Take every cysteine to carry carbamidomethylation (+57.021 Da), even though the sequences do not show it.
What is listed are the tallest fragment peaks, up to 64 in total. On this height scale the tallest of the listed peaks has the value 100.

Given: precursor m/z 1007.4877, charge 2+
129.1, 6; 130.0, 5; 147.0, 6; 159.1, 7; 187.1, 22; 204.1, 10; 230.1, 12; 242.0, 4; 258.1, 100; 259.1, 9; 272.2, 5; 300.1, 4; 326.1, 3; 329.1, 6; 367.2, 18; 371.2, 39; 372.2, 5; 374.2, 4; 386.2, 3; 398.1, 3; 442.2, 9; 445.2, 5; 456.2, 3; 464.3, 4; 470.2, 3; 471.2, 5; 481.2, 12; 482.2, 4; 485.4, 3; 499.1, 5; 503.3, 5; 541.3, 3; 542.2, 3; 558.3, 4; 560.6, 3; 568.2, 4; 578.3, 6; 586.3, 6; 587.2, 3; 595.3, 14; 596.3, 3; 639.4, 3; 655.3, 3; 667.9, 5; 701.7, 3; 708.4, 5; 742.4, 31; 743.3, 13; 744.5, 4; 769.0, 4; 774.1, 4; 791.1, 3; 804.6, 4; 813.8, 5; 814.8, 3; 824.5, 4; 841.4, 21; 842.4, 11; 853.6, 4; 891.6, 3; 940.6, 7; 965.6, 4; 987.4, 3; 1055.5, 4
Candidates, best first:
1. AWIAGSSATNDVVFNNYGK (prob. 99%)
Mods: none
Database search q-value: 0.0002
Source protein: TonB-dependent receptor (NS258_10910, A0A147J7Z4)
Position in protein: 202-220
Measured neutral mass: 2012.961 Da
Order not fixed by the main ion series: A1-W2, G5-S6, S7-N10
Identified fragments: {"b2+": 258.1, "b3+": 371.2, "y6+": 742.4, "y2-NH3+": 187.1, "y7+": 841.4, "y3+": 367.2, "y5+": 595.3, "y6+ iso1": 743.3, "a2+": 230.1, "y4+ or b5-H2O+": 481.2, "y7+ iso1": 842.4, "y2+": 204.1, "b4+": 442.2, "immonium W": 159.1, "y8+": 940.6, "y5-NH3+": 578.3, "y1+": 147.0, "y1-H2O+": 129.1, "b6+": 586.3, "a5+": 471.2, "b3+ iso1": 372.2, "y9+": 1055.5, "a6+": 558.3, "b6-H2O+": 568.2, "y4-NH3+": 464.3, "y5+ iso1": 596.3, "b7-H2O+": 655.3}

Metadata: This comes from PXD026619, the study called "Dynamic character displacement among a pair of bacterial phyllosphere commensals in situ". The study's record names Rhizobium sp. Leaf68 and Sphingomonas sp. Leaf257. Proteolysis: trypsin. The fragmentation method was HCD, and the measurements were made on Orbitrap Fusion. The fragment scans are low resolution (about ±0.5 m/z).